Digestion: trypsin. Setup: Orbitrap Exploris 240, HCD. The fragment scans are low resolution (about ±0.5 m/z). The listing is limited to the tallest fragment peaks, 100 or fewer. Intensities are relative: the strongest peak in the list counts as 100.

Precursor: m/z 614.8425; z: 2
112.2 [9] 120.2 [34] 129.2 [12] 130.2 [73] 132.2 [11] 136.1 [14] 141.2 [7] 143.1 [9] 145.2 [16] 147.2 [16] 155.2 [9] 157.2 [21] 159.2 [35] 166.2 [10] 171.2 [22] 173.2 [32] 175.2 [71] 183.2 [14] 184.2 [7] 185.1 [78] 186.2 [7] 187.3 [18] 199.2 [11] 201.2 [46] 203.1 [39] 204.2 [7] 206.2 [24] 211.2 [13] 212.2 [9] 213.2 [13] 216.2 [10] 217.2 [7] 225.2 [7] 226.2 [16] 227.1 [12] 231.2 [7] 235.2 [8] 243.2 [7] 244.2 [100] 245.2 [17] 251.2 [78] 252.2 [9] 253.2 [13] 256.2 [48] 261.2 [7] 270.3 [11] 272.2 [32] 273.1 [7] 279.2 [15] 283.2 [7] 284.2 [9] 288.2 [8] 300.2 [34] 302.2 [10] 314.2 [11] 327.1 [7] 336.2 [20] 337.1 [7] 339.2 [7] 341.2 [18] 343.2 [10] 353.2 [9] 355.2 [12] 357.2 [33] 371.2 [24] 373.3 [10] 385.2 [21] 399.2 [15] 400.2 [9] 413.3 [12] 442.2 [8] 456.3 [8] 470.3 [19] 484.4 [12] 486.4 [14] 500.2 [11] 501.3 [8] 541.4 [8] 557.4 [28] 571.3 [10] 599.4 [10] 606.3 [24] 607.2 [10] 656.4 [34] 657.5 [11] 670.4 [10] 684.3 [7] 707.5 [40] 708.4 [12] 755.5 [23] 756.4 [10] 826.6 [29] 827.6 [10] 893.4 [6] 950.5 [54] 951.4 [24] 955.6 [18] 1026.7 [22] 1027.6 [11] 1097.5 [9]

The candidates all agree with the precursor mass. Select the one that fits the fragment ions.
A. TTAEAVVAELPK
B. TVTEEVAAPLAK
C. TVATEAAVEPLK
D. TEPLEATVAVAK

TTAEAVVAELPK (A).

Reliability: 99%
Fragment annotation: y1 = 147.2, y2 = 244.2, y3 = 357.2, y4 = 486.4, y5 = 557.4, y6 = 656.4, y7 = 755.5, y8 = 826.6, y9 = 955.6, y10 = 1026.7, b2 = 203.1, y2-H2O = 226.2, y3-H2O = 339.2, b2-H2O = 185.1, b3-H2O = 256.2, b4-H2O = 385.2, b5-H2O = 456.3, a2 = 175.2, y6 13C = 657.5, y7 13C = 756.4, y8 13C = 827.6, y10 13C = 1027.6